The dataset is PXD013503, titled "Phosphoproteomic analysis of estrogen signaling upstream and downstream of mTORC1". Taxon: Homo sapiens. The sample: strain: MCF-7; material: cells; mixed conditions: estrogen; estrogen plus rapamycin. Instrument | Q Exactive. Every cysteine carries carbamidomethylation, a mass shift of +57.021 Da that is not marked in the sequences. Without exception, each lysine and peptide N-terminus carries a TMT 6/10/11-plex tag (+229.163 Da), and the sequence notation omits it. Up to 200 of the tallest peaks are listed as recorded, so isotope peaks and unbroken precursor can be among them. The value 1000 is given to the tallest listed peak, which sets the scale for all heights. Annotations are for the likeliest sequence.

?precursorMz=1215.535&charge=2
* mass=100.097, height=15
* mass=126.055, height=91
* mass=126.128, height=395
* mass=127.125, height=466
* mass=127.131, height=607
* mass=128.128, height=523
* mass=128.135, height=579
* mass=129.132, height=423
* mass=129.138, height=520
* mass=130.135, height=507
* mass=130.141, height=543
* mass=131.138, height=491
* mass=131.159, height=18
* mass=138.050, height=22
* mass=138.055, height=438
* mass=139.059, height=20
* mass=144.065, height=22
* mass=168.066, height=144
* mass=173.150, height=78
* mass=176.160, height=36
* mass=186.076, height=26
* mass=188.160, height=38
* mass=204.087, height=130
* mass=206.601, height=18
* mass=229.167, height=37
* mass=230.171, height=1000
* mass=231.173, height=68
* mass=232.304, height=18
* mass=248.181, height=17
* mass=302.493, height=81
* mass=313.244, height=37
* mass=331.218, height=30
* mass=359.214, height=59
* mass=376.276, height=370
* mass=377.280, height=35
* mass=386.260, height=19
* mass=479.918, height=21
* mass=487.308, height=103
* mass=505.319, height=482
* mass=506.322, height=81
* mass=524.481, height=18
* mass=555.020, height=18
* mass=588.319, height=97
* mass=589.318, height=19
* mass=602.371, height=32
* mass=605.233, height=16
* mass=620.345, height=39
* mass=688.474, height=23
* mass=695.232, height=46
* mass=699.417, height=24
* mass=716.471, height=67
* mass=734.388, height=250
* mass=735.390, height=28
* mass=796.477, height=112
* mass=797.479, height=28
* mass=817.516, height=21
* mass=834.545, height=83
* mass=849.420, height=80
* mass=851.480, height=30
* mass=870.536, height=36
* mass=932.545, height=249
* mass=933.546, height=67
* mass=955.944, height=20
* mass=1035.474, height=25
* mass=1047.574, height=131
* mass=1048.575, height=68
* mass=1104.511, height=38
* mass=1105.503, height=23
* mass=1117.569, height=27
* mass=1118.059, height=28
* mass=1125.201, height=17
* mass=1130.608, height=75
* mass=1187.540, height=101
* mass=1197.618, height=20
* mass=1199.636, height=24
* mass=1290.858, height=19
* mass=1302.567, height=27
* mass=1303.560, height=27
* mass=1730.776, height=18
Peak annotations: y1 +K (376.276), y2 +E (505.319), y3 +D (620.345), y4 +N (734.388), y5 +D (849.420), y7 +GE (1035.474), b1 +E (359.214), b2 +K (716.471), b3 +T (817.516), b4 +D (932.545), b5 +D (1047.574), y2-H2O (487.308), y8-H3PO4 (1104.511), b6-H3PO4 (1130.608), a1 (331.218), a2 (688.474), cleaved tag (230.171), tag reporter (126.128), tag reporter (127.125), tag reporter (127.131), tag reporter (128.128), tag reporter (128.135), tag reporter (129.132), tag reporter (129.138), tag reporter (130.135), tag reporter (130.141), tag reporter (131.138), cleaved tag isotope (231.173), y1 isotope (377.280), y2 isotope (506.322), y4 isotope (735.390), b4 isotope (933.546), b5 isotope (1048.575), y8-H3PO4 isotope (1105.503)
ID: EKTDDT[Phospho]S[Phospho]GEDNDEK, almost certain, 99%
Chemical formula: C84[13C]12H157N20[15N]3O45P2 | Calculated monoisotopic mass: 2429.0493 Da | Protein match: Nuclear receptor corepressor 2 (NCOR2, Q9Y618) | Position in protein: 548-561 | Taxon: Homo sapiens | Precursor neutral mass: 2429.055 Da | Order not fixed by the main ion series: T6-S7, G8-E9